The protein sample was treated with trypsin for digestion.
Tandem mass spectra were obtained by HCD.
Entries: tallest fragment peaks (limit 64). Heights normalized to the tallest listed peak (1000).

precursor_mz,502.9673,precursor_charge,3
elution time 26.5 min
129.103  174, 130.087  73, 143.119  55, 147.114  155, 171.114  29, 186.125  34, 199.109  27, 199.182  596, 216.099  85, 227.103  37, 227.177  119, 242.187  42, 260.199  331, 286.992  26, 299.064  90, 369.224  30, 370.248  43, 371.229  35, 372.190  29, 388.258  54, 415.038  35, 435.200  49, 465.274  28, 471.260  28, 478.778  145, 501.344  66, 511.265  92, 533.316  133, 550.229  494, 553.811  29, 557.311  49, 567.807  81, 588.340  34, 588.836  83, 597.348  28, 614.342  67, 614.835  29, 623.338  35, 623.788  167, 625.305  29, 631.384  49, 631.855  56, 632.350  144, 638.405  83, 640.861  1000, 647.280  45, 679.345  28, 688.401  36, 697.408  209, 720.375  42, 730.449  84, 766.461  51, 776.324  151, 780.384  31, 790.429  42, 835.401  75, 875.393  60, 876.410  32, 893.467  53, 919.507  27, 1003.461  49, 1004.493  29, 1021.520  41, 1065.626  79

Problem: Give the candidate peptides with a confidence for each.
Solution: IISQGNKQHLQLK
Posterior probability: 99%

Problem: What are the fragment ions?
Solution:
147.114	y1 +K
260.199	y2 +L
388.258	y3 +Q
501.344	y4 +L
638.405	y5 +H
766.461	y6 +Q
1065.626	y9 +GNK
533.316	y9++
597.348	y10++ +Q
640.861	y11++ +S
697.408	y12++ +I
465.274	y12+++
227.177	b2 +II
129.103	y1-H2O
130.087	y1-NH3
242.187	y2-H2O
370.248	y3-H2O
371.229	y3-NH3
588.836	y10-NH3++
631.855	y11-H2O++
632.350	y11-NH3++
688.401	y12-H2O++
199.182	a2
216.099	int. SQ